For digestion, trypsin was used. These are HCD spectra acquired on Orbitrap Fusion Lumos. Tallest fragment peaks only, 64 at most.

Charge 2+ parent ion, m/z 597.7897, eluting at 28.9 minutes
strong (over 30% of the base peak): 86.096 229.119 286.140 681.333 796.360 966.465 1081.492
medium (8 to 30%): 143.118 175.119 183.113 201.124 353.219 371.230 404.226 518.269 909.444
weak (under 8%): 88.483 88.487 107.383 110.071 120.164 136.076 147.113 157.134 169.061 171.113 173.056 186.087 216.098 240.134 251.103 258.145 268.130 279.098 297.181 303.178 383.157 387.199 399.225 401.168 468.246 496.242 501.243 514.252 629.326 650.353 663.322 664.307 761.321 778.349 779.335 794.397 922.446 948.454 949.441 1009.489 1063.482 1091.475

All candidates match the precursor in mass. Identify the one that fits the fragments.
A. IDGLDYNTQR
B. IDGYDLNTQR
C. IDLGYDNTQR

The answer is A, IDGLDYNTQR.

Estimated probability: 0.99
Interpreted peaks: {"796.360": "y6", "966.465": "y8", "1081.492": "y9", "681.333": "y5", "286.140": "b3", "86.096": "imm(L/I)", "229.119": "b2", "201.124": "a2", "518.269": "y4", "143.118": "internal GL-CO", "371.230": "a4", "404.226": "y3", "175.119": "y1", "909.444": "y7", "401.168": "internal DGLD", "779.335": "y6-NH3", "1063.482": "y9-H2O", "171.113": "internal GL", "303.178": "y2", "501.243": "y4-NH3", "258.145": "a3", "664.307": "y5-NH3", "136.076": "imm(Y)", "778.349": "y6-H2O", "949.441": "y8-NH3", "268.130": "b3-H2O", "387.199": "y3-NH3", "514.252": "b5", "251.103": "internal DY-CO", "399.225": "b4", "496.242": "b5-H2O", "173.056": "internal DG", "948.454": "y8-H2O", "216.098": "internal NT", "663.322": "y5-H2O", "279.098": "internal DY"}